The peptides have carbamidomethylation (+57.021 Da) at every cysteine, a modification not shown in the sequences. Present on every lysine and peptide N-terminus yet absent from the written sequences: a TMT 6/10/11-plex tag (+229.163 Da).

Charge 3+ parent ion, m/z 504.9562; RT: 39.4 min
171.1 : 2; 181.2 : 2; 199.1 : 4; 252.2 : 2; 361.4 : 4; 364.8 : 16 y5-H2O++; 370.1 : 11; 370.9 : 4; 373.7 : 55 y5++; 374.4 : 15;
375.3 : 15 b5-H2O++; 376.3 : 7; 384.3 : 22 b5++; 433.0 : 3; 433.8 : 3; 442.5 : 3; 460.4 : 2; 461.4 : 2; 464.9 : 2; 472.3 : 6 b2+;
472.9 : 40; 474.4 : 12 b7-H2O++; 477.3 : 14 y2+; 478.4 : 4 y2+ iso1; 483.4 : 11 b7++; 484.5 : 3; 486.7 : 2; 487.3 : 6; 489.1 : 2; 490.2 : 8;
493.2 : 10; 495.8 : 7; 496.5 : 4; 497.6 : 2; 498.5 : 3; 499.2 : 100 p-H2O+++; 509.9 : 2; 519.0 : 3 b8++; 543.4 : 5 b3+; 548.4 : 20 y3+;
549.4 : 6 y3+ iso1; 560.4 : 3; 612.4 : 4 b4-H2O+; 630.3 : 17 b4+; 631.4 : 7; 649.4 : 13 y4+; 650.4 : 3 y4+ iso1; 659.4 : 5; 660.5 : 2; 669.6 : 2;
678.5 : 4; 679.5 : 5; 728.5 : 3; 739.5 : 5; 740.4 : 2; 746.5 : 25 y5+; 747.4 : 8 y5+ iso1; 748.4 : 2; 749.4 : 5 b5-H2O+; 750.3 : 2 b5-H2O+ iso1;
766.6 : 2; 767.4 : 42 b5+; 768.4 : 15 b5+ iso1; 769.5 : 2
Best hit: NQASHPTATK
How sure: high
PTMs: only the fixed ones
Elemental formula: C59[13C]8H111N17[15N]2O20
Monoisotopic mass: 1511.8462 Da
Bond coverage: 7 of 9
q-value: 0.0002
Source protein: Neuron navigator 1 (NAV1, Q8NEY1)
Residues: 767-776
Species: Homo sapiens
Observed mass: 1511.847 Da

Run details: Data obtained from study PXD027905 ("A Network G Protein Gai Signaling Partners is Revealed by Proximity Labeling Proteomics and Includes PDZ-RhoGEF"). The origin of the sample is Homo sapiens. Cleaved with trypsin. Acquired on Orbitrap Fusion with CID. Expect fragment mass errors of up to 0.5 m/z.